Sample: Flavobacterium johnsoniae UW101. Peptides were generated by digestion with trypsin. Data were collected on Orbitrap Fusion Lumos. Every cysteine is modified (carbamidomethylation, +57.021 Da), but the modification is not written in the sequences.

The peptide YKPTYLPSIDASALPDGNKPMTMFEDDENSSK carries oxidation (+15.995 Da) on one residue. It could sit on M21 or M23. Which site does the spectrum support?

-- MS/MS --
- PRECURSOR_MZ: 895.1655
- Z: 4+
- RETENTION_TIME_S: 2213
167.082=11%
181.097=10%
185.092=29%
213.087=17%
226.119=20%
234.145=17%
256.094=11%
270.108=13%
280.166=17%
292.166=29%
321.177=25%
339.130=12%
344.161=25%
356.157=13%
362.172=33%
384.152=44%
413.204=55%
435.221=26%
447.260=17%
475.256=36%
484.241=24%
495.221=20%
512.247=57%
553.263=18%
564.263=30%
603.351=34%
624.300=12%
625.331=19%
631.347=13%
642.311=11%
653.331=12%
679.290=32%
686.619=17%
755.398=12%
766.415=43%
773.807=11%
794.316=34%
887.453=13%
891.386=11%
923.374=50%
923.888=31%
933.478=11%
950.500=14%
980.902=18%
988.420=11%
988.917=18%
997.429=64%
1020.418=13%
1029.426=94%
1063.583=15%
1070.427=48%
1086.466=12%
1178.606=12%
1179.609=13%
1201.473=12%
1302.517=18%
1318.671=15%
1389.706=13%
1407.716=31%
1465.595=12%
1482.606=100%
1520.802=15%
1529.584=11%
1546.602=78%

y10 at 1201.473 and y11 at 1302.517 will fit M21 but will not fit M23. It is on M21, making the peptide YKPTYLPSIDASALPDGNKPM(+15.99)TMFEDDENSSK.

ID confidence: confident, 98%
Assigned peaks: 167.082 = PS-H2O internal; 185.092 = PS internal; 213.087 = PD internal; 234.145 = y2; 270.108 = PDG internal; 292.166 = b2; 321.177 = y3; 344.161 = PTY-H2O internal; 362.172 = PTY internal; 384.152 = PDGN internal; 413.204 = PSID internal; 435.221 = y4; 475.256 = PTYL internal; 484.241 = PSIDA internal; 512.247 = PDGNK internal; 564.263 = y5; 625.331 = b11++; 653.331 = b5; 679.290 = y6; 686.619 = y18+++; 766.415 = b6; 773.807 = y13++; 794.316 = y7; 933.478 = b8-NH3; 950.500 = b8; 980.902 = y17++; 997.429 = y18-CH4SO++; 1020.418 = y18-H2O++; 1029.426 = y18++; 1063.583 = b9; 1070.427 = y9; 1178.606 = b10; 1179.609 = b10 13C; 1201.473 = y10; 1302.517 = y11; 1318.671 = b12-H2O; 1389.706 = b13-H2O; 1407.716 = b13; 1482.606 = y13-CH4SO; 1520.802 = b14; 1529.584 = y13-NH3; 1546.602 = y13